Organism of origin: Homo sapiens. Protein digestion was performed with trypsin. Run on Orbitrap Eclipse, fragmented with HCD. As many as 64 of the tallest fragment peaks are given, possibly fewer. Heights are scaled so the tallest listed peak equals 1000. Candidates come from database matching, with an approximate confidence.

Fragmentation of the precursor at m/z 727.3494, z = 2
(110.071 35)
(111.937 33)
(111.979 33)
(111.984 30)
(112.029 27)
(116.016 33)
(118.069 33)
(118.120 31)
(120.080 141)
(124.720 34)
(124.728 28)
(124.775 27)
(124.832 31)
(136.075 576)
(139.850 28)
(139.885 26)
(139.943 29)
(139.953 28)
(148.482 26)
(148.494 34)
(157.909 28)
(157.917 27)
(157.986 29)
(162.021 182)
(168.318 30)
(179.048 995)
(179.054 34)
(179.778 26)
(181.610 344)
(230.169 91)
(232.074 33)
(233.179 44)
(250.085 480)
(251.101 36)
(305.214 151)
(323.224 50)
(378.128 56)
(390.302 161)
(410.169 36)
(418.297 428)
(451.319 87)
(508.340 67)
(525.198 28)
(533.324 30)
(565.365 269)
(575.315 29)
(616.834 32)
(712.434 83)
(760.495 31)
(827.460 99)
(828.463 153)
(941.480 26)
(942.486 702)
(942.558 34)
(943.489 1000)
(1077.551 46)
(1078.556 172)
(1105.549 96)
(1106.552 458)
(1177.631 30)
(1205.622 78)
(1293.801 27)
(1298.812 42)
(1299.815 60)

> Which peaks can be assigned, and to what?
y1 179.048, y2 250.085, b1 418.297, b2 565.365, b3 712.434, b4 827.460, b5 942.486, b6 1105.549, y2-H2O 232.074, a1 390.302, a6 1077.551, int(FDD) 378.128, int(FFD) 410.169, int(FFDD) 525.198, Imm-F 120.080, Imm-Y 136.075, cleaved tag 305.214

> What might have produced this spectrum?
[+304.2071]-IFFDDYVAC[+57.0215] (prob. 99%)

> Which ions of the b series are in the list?
b1, b2, b3, b4, b5 and b6.